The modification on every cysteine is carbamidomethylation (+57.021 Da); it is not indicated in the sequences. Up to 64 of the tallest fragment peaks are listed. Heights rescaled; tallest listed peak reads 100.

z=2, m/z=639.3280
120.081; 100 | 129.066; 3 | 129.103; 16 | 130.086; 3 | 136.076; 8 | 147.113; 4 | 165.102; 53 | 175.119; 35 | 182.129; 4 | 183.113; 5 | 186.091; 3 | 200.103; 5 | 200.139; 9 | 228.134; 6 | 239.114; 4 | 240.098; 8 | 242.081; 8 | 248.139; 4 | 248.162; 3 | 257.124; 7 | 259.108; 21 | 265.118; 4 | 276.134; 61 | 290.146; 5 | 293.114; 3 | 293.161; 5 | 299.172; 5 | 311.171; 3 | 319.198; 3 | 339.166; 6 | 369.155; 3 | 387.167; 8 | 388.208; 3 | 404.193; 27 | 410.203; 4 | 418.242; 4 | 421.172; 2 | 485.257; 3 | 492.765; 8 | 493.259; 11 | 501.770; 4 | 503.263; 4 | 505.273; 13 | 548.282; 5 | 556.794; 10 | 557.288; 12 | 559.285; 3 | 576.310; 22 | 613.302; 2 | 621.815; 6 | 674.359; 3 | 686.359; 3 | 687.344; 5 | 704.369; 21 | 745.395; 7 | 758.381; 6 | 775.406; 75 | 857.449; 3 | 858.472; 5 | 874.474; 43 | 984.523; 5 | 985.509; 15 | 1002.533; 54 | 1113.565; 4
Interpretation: FQQVAQASKDR - 90%
Modifications: none; Elemental formula: C54H88N18O18; Calculated monoisotopic mass: 1276.6524 Da; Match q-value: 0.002; Organism: Homo sapiens; Observed mass: 1276.641 Da; Order not shown by the fragments: F1-Q2
Ion assignments:
y1	175.119
y2	290.146
y3	418.242
y4	505.273
y5	576.310
y6	704.369
y7	775.406
y7(2+)	388.208
y8	874.474
y9	1002.533
y9(2+)	501.770
b2	276.134
b3	404.193
b4	503.263
y5-17	559.285
y6-18	686.359
y6-17	687.344
y7-17	758.381
y8-17	857.449
y9-18	984.523
y9-17	985.509
y9-18(2+)	492.765
y9-17(2+)	493.259
y10-17	1113.565
y10-18(2+)	556.794
y10-17(2+)	557.288
b2-17	259.108
b3-17	387.167
a2	248.139
int. AQ	200.103
int. QV-28	200.139
int. QV	228.134
int. QQ	257.124
int. QVA	299.172
immonium F	120.081

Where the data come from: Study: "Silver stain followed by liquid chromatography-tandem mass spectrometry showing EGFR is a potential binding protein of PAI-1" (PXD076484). This sample is of Homo sapiens origin. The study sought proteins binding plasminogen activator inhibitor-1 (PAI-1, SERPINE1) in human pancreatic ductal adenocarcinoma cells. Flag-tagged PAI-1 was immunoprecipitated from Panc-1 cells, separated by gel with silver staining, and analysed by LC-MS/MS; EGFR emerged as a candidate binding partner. Sample conditions: strain: Panc-1; material: pancreatic ductal adenocarcinoma cells; treatment: pull-down with bait Flag-PAI-1; extract: anti-Flag immunoprecipitate. Protein digestion was performed with trypsin. Instrument and fragmentation method: Q Exactive Plus, HCD.